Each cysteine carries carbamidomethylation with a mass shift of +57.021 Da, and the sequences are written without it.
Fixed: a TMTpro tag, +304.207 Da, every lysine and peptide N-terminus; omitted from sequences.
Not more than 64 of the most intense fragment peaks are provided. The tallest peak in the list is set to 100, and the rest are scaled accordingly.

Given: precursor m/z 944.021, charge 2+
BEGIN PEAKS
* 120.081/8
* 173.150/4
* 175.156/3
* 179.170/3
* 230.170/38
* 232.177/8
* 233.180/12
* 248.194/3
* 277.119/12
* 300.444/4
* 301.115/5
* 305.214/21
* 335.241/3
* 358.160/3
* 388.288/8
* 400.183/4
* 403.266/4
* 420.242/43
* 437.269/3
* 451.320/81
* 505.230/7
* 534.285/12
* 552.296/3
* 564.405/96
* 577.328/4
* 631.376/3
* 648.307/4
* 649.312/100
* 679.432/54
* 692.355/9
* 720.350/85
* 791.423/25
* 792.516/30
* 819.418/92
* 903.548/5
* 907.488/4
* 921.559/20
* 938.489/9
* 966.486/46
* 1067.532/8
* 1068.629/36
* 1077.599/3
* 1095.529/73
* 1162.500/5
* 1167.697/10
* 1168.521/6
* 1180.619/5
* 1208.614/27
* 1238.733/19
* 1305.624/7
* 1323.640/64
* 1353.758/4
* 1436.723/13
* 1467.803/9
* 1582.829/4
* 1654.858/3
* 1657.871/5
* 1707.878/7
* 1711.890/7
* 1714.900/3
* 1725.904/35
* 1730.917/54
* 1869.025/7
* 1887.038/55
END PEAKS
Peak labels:
mz,ion
451.320,y1
564.405,y2
679.432,y3
792.516,y4
921.559,y5
1068.629,y6
1167.697,y7
1238.733,y8
1353.758,y9
1467.803,y10
420.242,b1
534.285,b2
649.312,b3
720.350,b4
819.418,b5
966.486,b6
1095.529,b7
1208.614,b8
1323.640,b9
1436.723,b10
903.548,y5-H2O
1305.624,b9-H2O
692.355,a4
791.423,a5
938.489,a6
1067.532,a7
1180.619,a8
1887.038,prec
277.119,internal-FE
301.115,internal-NDA
358.160,internal-EID
400.183,internal-NDAV
505.230,internal-FEID
120.081,immonium F
305.214,intact tag
Suggested sequence: DNDAVFEIDIK (secure, 99%)
Mods: only the fixed ones
Monoisotopic mass: 1886.0282 Da
Share of listed intensity explained: 81%
Bond coverage: 10 of 10
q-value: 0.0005
From protein: Titin (TTN, Q8WZ42)
Location: 9597-9607
Species: Homo sapiens
Neutral mass: 1886.027 Da
Stretches of unproven order: none

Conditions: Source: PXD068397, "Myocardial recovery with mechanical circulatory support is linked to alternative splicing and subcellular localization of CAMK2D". Biological source: Homo sapiens. Proteolytic enzyme: trypsin. The experiment used Q Exactive HF-X as its mass spectrometer. These are deconvoluted peaks, so an ion of higher charge, the precursor included, can appear at its 1+ m/z.